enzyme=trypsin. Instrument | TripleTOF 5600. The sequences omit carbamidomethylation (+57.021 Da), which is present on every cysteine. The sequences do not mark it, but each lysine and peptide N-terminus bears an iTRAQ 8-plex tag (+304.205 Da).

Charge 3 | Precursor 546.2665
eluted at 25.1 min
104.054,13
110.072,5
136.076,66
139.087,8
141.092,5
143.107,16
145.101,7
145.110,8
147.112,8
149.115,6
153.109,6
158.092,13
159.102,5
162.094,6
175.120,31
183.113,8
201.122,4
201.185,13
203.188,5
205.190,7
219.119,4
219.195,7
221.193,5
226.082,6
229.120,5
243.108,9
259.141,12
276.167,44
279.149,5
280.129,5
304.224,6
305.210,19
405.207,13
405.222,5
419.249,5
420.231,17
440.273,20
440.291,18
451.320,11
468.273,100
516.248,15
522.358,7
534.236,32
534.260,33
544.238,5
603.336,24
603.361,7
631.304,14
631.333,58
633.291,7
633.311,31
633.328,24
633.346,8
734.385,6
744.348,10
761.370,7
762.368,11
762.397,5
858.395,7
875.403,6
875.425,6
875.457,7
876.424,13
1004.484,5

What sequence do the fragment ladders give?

Precursor m/z 546.2665 at 3+ works out to 1635.778 Da neutral mass.

The y ions, taken from the C-terminus, build up from water plus a proton (19.018):
y1 175.120: +156.102 = R
y2 276.167: +101.047 = T
y3 405.207: +129.040 = E
y4 534.260: +129.053 = E
y5 633.328: +99.068 = V
y6 761.370: +128.042 = Q
y7 875.425: +114.055 = N
From the last y ion to the intact peptide (MH+): 761.36 = a gap (residues unknown)

b-ion series, N-terminus onward, starting at 1.007 (a proton):
b1 468.273: +467.266 = Y with the terminal +304.21
b2 631.333: +163.060 = Y
b3 762.368: +131.035 = M
b4 876.424: +114.056 = N
b5 1004.484: +128.060 = Q

Matched peptide: YYMNQVEETR. Calculated mass: 1635.787 Da.

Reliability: 0.99
Fragment annotation:
m/z 468.273: b1
m/z 136.076: imm(Y)
m/z 631.333: b2
m/z 276.167: y2
m/z 534.260: y4
m/z 175.120: y1
m/z 633.328: y5
m/z 603.336: a2
m/z 440.273: a1
m/z 516.248: y4-H2O
m/z 876.424: b4
m/z 104.054: imm(M)
m/z 158.092: y1-NH3
m/z 405.207: y3
m/z 259.141: y2-NH3
m/z 762.368: b3
m/z 744.348: y6-NH3
m/z 243.108: NQ internal
m/z 761.370: y6
m/z 858.395: y7-NH3
m/z 875.425: y7
m/z 734.385: a3
m/z 1004.484: b5
m/z 229.120: VE internal
m/z 201.122: VE-CO internal